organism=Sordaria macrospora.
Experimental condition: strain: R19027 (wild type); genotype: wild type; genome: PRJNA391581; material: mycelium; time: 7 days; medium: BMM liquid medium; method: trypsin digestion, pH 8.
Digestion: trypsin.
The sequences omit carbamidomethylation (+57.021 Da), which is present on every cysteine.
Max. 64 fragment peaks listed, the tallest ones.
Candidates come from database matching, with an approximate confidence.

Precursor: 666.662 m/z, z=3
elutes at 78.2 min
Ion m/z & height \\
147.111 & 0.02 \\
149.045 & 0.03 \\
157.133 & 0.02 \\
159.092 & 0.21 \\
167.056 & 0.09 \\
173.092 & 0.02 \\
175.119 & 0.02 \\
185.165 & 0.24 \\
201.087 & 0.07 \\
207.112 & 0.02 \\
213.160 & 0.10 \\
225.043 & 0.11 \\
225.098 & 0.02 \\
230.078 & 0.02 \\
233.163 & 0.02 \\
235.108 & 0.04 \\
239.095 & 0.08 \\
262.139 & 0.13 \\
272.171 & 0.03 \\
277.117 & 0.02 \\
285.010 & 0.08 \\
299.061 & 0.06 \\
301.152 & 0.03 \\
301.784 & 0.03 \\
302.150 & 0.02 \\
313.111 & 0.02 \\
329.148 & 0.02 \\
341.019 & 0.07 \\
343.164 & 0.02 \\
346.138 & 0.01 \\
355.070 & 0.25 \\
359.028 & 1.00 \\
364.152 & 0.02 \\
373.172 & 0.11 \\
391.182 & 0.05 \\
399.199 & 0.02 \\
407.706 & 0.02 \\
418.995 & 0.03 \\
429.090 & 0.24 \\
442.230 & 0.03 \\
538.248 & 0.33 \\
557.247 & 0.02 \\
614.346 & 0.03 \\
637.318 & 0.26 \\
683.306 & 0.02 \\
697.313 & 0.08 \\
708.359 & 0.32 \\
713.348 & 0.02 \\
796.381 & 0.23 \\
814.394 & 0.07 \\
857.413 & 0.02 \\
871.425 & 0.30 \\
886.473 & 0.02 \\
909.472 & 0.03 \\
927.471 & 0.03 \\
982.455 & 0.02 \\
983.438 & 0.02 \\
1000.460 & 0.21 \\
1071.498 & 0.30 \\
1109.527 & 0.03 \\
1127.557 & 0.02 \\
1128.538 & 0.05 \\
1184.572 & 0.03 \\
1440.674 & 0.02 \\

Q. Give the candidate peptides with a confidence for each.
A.
1) VLGGDVDGTLAEYAVFEDK, 99%

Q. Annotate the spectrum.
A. [(147.11, "y1"), (173.09, "internal AE-CO"), (185.17, "a2"), (201.09, "internal AE"), (207.11, "internal YA-CO"), (213.16, "b2"), (230.08, "internal GGD"), (235.11, "internal YA"), (262.14, "y2"), (277.12, "internal FE"), (343.16, "internal LGGD"), (346.14, "internal AEY-H2O"), (364.15, "internal AEY"), (373.17, "y3-H2O"), (391.18, "y3"), (442.23, "b5"), (538.25, "y4"), (637.32, "y5"), (708.36, "y6"), (713.35, "b8"), (796.38, "b9-H2O"), (814.39, "b9"), (871.43, "y7"), (909.47, "b10-H2O"), (927.47, "b10"), (982.46, "y8-H2O"), (983.44, "y8-NH3"), (1000.46, "y8"), (1071.50, "y9"), (1127.56, "b12"), (1184.57, "y10"), (1440.67, "y13-NH3")]

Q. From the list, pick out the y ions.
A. y1, y2, y3, y4, y5, y6, y7, y8, y9 and y10.

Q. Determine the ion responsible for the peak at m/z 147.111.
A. At m/z 147.111: y1, corresponding to the last residue (K), charge 1+.

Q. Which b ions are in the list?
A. b2, b5, b8, b9, b10 and b12.